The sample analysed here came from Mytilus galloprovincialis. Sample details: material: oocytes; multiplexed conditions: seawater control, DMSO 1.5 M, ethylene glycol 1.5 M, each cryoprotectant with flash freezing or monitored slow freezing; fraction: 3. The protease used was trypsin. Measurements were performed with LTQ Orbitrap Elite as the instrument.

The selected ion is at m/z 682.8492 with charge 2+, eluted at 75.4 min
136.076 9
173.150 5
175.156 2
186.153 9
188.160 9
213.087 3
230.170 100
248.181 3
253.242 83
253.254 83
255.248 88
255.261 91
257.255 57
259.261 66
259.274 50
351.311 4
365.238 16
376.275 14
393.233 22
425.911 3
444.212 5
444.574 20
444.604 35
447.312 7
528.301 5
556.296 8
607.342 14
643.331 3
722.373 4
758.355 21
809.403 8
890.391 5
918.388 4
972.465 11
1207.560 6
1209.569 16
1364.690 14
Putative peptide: [TMT6plex]-YYSDC[Carbamidomethyl]AK[TMT6plex]
How sure: high
Next best: none found
Modified residues: a TMT 6/10/11-plex tag on the N-terminus, carbamidomethylation on C5 and a TMT 6/10/11-plex tag on K7 | Calculated mass: 1363.6848 Da | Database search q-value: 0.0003 | Source protein: Retinol dehydrogenase 12 (MGAL_10B002175, A0A8B6HF02) | Residues: 293-299 | Organism: Mytilus galloprovincialis
What each peak is:
ion	m/z
y1	376.28
y2	447.31
y3	607.34
y4	722.37
y5	809.40
y6	972.47
b1	393.23
b2	556.30
b3	643.33
b4	758.36
b5	918.39
a1	365.24
a2	528.30
a5	890.39
precursor	1364.69
imm(Y)	136.08
tag ion	230.17